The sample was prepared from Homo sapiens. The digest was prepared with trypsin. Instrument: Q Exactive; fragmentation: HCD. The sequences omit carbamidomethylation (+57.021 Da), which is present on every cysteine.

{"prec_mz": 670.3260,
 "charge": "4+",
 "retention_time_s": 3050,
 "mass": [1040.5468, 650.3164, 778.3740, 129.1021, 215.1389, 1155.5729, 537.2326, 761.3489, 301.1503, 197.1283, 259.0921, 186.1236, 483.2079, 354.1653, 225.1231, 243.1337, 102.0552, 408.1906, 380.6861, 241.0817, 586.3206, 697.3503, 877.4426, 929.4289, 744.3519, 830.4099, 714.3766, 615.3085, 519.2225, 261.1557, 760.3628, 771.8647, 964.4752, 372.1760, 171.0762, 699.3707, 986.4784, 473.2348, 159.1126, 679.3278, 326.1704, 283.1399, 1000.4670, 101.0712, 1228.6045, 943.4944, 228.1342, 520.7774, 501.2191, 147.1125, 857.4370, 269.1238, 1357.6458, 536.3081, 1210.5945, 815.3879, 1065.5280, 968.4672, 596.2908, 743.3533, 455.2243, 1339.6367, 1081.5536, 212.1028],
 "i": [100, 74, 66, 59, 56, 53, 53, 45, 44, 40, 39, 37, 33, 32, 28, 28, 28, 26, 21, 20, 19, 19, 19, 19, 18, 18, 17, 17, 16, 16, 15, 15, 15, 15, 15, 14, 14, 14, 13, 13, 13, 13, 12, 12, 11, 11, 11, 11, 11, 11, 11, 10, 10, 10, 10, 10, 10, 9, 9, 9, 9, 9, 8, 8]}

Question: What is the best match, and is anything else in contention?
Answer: ELEEISERLEEAGGATSVQIEM(+15.99)NK
Confidence: firm, 99%

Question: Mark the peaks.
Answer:
Q immonium	101.0712
a1	102.0552
y1-H2O	129.1021
y1	147.1125
a2	215.1389
b2-H2O	225.1231
int. VQ	228.1342
int. EE-H2O	241.0817
b2	243.1337
int. EE	259.0921
y2	261.1557
b3-H2O	354.1653
b3	372.1760
y6-H2O++	380.6861
y3	408.1906
y4-CH4SO	473.2348
b4-H2O	483.2079
b4	501.2191
y4-H2O	519.2225
y4	537.2326
y5-CH4SO	586.3206
b5-H2O	596.2908
y5	650.3164
b11++	679.3278
y6-CH4SO	714.3766
b13++	743.3533
y6-H2O	760.3628
y6-NH3	761.3489
b14++	771.8647
y6	778.3740
y7	877.4426
y8	964.4752
b8-H2O	968.4672
b8	986.4784
y9	1065.5280
b9-H2O	1081.5536
b10-H2O	1210.5945
b10	1228.6045
b11-H2O	1339.6367
b11	1357.6458
Another precursor seems to contribute: GKDPLMYFIEK [z=2] - b2 186.1236, b3 301.1503, y4 536.3081, y5 699.3707, y6 830.4099, y7 943.4944, y8 1040.5468, y9 1155.5729